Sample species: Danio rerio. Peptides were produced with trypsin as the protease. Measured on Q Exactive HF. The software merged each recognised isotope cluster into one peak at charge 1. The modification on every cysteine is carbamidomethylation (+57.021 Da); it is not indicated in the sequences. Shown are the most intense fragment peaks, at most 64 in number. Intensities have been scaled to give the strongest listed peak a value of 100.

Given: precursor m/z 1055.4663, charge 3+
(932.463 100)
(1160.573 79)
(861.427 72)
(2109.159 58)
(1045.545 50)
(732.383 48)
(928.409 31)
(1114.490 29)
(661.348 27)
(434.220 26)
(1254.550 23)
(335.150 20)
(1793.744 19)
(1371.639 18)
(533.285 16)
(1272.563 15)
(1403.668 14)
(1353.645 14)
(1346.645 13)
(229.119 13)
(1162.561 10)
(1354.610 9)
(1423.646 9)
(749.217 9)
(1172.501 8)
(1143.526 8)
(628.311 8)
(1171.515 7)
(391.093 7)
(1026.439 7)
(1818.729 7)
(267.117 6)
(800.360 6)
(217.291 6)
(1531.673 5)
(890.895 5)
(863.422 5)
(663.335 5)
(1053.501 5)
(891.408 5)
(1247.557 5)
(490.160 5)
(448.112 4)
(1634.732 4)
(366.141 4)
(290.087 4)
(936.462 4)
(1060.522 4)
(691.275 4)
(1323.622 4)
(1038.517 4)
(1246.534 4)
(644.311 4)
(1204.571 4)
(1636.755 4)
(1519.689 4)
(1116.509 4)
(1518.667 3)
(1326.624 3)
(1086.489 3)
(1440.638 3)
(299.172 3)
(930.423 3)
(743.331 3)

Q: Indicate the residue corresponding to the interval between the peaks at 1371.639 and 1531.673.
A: They sit 160.034 apart, and that matches cysteine (C) with carbamidomethylation (residue mass 160.031).

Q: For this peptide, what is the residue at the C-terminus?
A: Residue: arginine (R).

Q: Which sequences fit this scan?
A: VEVYHDGQWGTVCDDGWDLAEAQVVCR
Probability correct: 0.99

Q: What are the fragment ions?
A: 335.150 y2 | 434.220 y3 | 533.285 y4 | 661.348 y5 | 732.383 y6 | 861.427 y7 | 932.463 y8 | 1045.545 y9 | 1160.573 y10 | 1346.645 y11 | 1403.668 y12 | 1793.744 y15 | 229.119 b2 | 628.311 b5 | 743.331 b6 | 800.360 b7 | 928.409 b8 | 1114.490 b9 | 1171.515 b10 | 1272.563 b11 | 1371.639 b12 | 1531.673 b13 | 1818.729 b16 | 644.311 y5-17 | 1143.526 y10-17 | 1254.550 b11-18 | 1353.645 b12-18 | 1354.610 b12-17 | 299.172 int. AQV | 391.093 int. CDD | 448.112 int. CDDG | 490.160 int. VCDD